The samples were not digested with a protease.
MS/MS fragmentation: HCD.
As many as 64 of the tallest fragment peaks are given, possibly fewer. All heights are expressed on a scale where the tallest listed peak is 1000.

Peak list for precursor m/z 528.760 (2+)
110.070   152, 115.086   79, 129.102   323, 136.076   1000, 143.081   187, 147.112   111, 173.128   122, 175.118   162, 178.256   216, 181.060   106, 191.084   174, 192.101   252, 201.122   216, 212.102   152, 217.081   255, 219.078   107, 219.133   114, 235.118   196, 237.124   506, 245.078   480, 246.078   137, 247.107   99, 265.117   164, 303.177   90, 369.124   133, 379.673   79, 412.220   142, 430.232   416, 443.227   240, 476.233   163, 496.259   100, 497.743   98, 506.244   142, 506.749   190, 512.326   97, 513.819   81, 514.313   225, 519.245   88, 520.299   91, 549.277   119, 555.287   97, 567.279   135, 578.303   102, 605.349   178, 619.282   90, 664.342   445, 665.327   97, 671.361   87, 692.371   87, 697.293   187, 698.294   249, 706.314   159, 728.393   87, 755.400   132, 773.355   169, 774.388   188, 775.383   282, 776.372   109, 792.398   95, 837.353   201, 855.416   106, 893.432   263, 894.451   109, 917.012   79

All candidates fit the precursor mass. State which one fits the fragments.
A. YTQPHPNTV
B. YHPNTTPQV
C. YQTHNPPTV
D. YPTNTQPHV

Option A. Matches (b and y ions) = 7 for A, 1 for B, 3 for C and 1 for D.

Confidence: 0.99
Peaks accounted for:
* 136.076 = Y immonium
* 237.124 = a(2)
* 664.342 = y(6)
* 430.232 = y(4)
* 775.383 = y(7)-NH3
* 893.432 = y(8)
* 201.122 = y(2)-H2O
* 774.388 = y(7)-H2O
* 265.117 = b(2)
* 706.314 = b(6)-H2O
* 110.070 = H immonium
* 412.220 = y(4)-H2O
* 567.279 = y(5)
* 549.277 = y(5)-H2O
* 219.133 = y(2)
* 247.107 = b(2)-H2O
* 792.398 = y(7)